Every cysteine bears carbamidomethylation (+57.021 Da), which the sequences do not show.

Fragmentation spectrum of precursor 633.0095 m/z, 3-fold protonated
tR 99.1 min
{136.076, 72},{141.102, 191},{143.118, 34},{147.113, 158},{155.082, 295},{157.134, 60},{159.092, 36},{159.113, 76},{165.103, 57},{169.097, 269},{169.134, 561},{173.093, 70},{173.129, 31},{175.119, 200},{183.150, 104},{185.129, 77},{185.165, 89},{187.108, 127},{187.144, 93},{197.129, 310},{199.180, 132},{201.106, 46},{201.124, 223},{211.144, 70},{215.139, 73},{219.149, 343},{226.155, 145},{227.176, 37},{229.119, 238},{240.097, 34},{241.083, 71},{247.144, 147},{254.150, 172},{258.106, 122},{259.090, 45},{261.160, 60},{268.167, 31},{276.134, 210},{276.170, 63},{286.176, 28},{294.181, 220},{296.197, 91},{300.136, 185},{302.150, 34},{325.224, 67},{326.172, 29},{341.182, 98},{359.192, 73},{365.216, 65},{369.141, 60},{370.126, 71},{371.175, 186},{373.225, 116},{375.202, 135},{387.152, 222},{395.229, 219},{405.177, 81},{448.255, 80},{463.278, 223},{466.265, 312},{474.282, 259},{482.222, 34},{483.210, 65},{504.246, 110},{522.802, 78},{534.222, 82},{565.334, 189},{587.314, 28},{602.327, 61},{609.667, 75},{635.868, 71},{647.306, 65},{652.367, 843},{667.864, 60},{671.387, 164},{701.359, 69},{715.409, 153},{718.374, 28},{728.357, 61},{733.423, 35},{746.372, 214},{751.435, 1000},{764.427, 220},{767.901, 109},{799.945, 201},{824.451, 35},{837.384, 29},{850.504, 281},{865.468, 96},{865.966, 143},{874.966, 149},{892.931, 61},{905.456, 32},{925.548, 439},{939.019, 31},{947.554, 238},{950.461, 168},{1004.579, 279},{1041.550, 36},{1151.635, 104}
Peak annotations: y1 (147.113); a2 (219.149); b2 (247.144); GPV internal (254.150); VVS-H2O internal (268.167); y2-H2O (276.170); VVS internal (286.176); y2 (294.181); PVV internal (296.197); FGP internal (302.150); SVAT internal (359.192); QEE-H2O internal (369.141); b3 (375.202); QEE internal (387.152); y3 (395.229); FQE internal (405.177); y4-H2O (448.255); y4 (466.265); y9^2 (474.282); b4 (504.246); FQEE internal (534.222); y5 (565.334); y6 (652.367); a6 (718.374); b6-H2O (728.357); y7-H2O (733.423); b6 (746.372); y7 (751.435); y8 (850.504); y9 (947.554); b8 (950.461); y10 (1004.579)
Candidate: VFQEEIFGPVVSVATFK
Conf.: 0.99
Elemental formula: C91H137N19O25 | From protein: Aldehyde dehydrogenase family protein (MXAN_5040, Q1D2C8) | Protein positions: 398-414 | Species: Myxococcus xanthus | Order not shown by the fragments: V1-F2, E5-I6

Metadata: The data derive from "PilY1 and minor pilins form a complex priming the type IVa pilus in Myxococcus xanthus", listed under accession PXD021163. organism=Myxococcus xanthus DK 1622. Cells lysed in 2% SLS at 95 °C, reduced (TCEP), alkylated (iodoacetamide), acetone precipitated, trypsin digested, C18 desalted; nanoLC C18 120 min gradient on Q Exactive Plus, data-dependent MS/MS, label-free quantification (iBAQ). The sample: strain: DK1622 derivative. For digestion, trypsin was used.